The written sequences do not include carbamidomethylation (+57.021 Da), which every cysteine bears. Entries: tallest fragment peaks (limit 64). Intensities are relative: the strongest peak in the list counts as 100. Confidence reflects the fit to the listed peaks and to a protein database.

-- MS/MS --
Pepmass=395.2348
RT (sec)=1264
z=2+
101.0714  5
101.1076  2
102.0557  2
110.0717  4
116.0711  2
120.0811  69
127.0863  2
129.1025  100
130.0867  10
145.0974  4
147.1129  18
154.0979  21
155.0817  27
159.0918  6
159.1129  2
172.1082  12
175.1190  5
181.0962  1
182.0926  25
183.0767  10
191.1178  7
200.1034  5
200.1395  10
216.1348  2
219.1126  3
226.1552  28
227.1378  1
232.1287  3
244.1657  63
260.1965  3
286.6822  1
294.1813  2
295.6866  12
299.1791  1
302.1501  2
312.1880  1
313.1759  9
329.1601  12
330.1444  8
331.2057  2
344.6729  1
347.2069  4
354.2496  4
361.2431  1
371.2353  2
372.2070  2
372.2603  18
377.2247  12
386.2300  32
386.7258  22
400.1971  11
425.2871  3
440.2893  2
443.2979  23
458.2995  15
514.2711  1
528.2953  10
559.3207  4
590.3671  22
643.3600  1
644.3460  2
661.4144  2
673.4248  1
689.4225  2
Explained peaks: y1 = 147.11 | y2 = 244.17 | y3 = 372.26 | y4 = 443.30 | y5 = 590.37 | y5^2 = 295.69 | y6^2 = 331.21 | b2 = 200.10 | b6 = 643.36 | y1-H2O = 129.10 | y1-NH3 = 130.09 | y2-H2O = 226.16 | y2-NH3 = 227.14 | y3-H2O = 354.25 | y4-H2O = 425.29 | b2-H2O = 182.09 | b2-NH3 = 183.08 | b3-H2O = 329.16 | b3-NH3 = 330.14 | b4-H2O = 400.20 | b5-H2O = 528.30 | b6-H2O^2 = 313.18 | a1 = 101.07 | a2 = 172.11 | prec-H2O^2 = 386.23 | prec-NH3^2 = 386.73 | int(AF-CO) = 191.12 | int(AK) = 200.14 | int(AF) = 219.11 | int(FAK) = 347.21 | immonium K = 101.11 | immonium F = 120.08
Suggested sequence: QAFAKPK (confidence 0.99)
Elemental formula: C37H60N10O9
Share of listed intensity explained: 80%
Bond coverage: 6 of 6
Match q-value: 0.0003
Source protein: Twinfilin-2 (TWF2, Q6IBS0)
Organism: Homo sapiens
Order not shown by the fragments: none

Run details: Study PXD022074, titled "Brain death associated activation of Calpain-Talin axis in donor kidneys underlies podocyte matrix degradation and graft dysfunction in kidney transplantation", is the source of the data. Species: Homo sapiens. Experimental condition: run type: fraction series; material: kidney cortex biopsy, pooled; fraction: gel slice 15. The digest was prepared with trypsin. Spectrometer: Q Exactive HF.